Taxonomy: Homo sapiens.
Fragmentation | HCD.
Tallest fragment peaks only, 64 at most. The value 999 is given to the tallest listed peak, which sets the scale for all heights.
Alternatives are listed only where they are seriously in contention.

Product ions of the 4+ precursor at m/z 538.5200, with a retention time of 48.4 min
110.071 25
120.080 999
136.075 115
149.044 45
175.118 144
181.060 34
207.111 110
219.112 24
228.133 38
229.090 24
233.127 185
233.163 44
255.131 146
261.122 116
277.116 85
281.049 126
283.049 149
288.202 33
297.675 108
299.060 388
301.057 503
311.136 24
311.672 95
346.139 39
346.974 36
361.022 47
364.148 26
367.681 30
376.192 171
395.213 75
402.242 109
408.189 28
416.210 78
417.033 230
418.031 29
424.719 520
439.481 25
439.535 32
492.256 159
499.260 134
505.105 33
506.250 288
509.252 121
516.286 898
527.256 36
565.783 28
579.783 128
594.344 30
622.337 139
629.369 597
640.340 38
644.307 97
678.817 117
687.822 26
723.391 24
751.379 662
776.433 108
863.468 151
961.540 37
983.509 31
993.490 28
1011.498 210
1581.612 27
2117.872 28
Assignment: RTHNLEPYFESFINNLR isolated at M+1 (high)
Chemical formula: C97H144N28O28
Protein's organism: Homo sapiens
Observed mass: 2150.051 Da (M+1 peak)
Annotated peaks:
ion	m/z
immonium H	110.071
immonium F	120.080
immonium Y	136.075
y1	175.118
int. NL	228.133
int. NN	229.090
int. PY-CO	233.127
b4²⁺	255.131
int. PY	261.122
int. FE	277.116
y2	288.202
int. YF	311.136
b5²⁺	311.672
int. FES-H2O	346.139
int. FES	364.148
b6-NH3²⁺	367.681
b6²⁺	376.192
b3	395.213
y3	402.242
int. PYF	408.189
b7-NH3²⁺	416.210
b7²⁺	424.719
y4-NH3	499.260
b8²⁺	506.250
b4	509.252
y4	516.286
b9²⁺	579.783
a5	594.344
b5	622.337
y5	629.369
b10²⁺	644.307
b11-H2O²⁺	678.817
b11²⁺	687.822
b6	751.379
y6	776.433
y7	863.468
b8-H2O	993.490
b8	1011.498